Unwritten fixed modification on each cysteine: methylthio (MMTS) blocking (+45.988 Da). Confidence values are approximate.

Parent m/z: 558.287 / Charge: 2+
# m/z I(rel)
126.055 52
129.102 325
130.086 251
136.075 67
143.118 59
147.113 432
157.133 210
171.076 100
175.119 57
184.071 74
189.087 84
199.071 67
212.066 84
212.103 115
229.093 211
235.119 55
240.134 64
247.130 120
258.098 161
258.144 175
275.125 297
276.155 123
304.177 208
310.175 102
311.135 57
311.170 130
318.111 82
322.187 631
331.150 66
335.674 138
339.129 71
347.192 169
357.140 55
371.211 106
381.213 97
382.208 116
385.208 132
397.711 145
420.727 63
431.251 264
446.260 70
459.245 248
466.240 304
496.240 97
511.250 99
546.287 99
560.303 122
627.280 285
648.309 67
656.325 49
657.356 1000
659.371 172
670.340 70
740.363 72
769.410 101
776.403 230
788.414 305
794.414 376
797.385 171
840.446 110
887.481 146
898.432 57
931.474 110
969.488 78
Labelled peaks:
788.414 y6
229.093 b2
659.371 y5
887.481 y7
546.287 y4
212.066 b2-NH3
175.119 y1
311.135 b3-NH3
Rank 1: NNVELLEER
Reliability: high, 90%
Modifications: none; Intensity explained: 11%; Bond coverage: 5 of 8; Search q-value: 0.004; From protein: GRIP domain-containing protein (Mp_6g07280, A0AAF6BPG4); Protein positions: 331-339; Protein's organism: Marchantia polymorpha; Observed mass: 1114.559 Da; Residues the ladder does not order: L6-E8

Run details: Organism(s): Marchantia polymorpha. Peptides were generated by digestion with trypsin. MS instrument: Orbitrap Exploris 480 | fragmentation: HCD.